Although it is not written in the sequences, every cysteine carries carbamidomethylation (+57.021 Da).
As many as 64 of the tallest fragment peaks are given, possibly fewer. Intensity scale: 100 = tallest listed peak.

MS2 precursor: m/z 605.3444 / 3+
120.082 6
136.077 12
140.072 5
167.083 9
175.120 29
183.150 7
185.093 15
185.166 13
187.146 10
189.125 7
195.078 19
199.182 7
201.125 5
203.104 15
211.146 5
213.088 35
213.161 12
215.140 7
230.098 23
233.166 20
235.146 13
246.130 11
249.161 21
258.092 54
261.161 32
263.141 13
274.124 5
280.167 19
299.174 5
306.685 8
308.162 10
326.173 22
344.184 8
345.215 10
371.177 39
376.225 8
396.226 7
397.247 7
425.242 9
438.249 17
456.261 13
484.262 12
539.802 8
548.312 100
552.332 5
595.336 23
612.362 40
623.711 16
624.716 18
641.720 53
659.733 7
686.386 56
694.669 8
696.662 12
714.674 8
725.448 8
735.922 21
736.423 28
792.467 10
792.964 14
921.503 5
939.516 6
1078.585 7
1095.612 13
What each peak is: 175.120 (y1), 612.362 (y5), 306.685 (y5^2+), 725.448 (y6), 1095.612 (y9), 548.312 (y9^2+), 686.386 (y11^2+), 735.922 (y12^2+), 792.467 (y13^2+), 344.184 (b3), 595.336 (y5-17), 1078.585 (y9-17), 539.802 (y9-17^2+), 213.088 (b2-18), 326.173 (b3-18), 425.242 (b4-18), 203.104 (a2), 371.177 (internal IPC), 376.225 (internal LVY), 438.249 (internal PPSR), 484.262 (internal IPCI), 136.077 (immonium Y), 736.423 (y12^2+ isotope), 792.964 (y13^2+ isotope)
Peptide matches:
1. ETLVYIPCIIPPSRR (very strong, 99%)
Modifications: only the fixed ones; Elemental formula: C82H136N22O22S; Matched intensity: 51%; Bonds covered: 7 of 14; Measured neutral mass: 1813.011 Da; Order not fixed by the main ion series: E1-T2, Y5-I6, P7-I9, P11-R14

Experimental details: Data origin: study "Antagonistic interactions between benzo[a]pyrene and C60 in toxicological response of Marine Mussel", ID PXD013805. The sample derives from Mytilus galloprovincialis. Experimental condition: material: digestive gland. Proteolysis was carried out with trypsin. Acquired on LTQ Orbitrap Velos.